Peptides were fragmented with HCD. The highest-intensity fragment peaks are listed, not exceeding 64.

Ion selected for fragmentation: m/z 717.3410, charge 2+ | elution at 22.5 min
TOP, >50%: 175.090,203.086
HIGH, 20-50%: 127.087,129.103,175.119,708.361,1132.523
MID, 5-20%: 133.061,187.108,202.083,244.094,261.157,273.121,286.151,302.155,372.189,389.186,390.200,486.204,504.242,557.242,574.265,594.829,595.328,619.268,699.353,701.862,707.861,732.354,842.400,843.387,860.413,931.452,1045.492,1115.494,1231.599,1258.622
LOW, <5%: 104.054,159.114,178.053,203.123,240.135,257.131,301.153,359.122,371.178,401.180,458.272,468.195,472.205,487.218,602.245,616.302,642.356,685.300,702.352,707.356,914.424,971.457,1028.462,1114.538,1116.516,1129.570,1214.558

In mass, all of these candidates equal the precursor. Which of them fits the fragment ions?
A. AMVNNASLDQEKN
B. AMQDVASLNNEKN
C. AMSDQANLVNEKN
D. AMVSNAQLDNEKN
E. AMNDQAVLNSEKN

D (AMVSNAQLDNEKN).

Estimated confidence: 99%
Annotated peaks:
104.05: immonium M
133.06: y1
159.11: internal VS-CO
175.09: a2
187.11: internal VS
202.08: internal SN
203.09: b2
244.09: internal NE
261.16: y2
273.12: internal SNA
301.15: internal VSN
302.16: b3
359.12: internal DNE
371.18: b4-H2O
372.19: y3-H2O
389.19: b4
390.20: y3
401.18: internal SNAQ
472.21: internal LDNE
486.20: b5-NH3
487.22: y4-NH3
504.24: y4
557.24: b6-NH3
574.27: b6
602.25: y5-NH3
616.30: y11^2+
619.27: y5
685.30: b7-NH3
732.35: y6
842.40: y7-H2O
843.39: y7-NH3
860.41: y7
914.42: y8-NH3
931.45: y8
1028.46: y9-NH3
1045.49: y9
1115.49: y10-NH3
1132.52: y10
1214.56: y11-NH3
1231.60: y11